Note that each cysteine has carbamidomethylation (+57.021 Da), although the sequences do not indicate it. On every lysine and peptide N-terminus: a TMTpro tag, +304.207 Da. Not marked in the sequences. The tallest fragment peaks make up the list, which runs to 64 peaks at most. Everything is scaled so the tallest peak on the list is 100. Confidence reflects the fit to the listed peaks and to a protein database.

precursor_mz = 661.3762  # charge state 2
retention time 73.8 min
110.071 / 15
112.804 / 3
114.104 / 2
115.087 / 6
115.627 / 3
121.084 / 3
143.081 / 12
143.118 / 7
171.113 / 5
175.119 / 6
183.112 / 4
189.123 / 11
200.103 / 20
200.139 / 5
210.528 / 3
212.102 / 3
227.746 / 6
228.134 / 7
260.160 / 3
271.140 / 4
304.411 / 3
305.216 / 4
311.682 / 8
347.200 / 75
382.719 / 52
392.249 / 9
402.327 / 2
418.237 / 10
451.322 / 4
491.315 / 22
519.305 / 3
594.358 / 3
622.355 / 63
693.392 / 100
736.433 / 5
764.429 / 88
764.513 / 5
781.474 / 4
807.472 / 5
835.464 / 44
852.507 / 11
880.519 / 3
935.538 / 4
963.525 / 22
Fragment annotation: y2 at 189.12 | y3 at 260.16 | b1 at 392.25 | b2 at 491.32 | b3 at 622.36 | b4 at 693.39 | b5 at 764.43 | b6 at 835.46 | b7 at 963.53 | y2-H2O at 171.11 | a3 at 594.36 | a5 at 736.43 | a6 at 807.47 | internal AA-CO at 115.09 | internal AA at 143.08 | internal AQ at 200.10 | internal QV-CO at 200.14 | internal QV at 228.13 | internal AAQ at 271.14 | whole tag at 305.22
Best candidate: SVMAAAQVAGL
Probability: 0.99
Modifications: only the fixed ones
Elemental formula: C51[13C]7H101N13[15N]2O17S
Monoisotopic mass: 1320.7396 Da
Share of listed intensity explained: 65%
Cleavage: one end was not made by the enzyme

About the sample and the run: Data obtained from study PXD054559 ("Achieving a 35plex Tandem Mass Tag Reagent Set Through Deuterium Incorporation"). organism=Homo sapiens. Proteins were proteolysed with trypsin. Acquired with HCD fragmentation.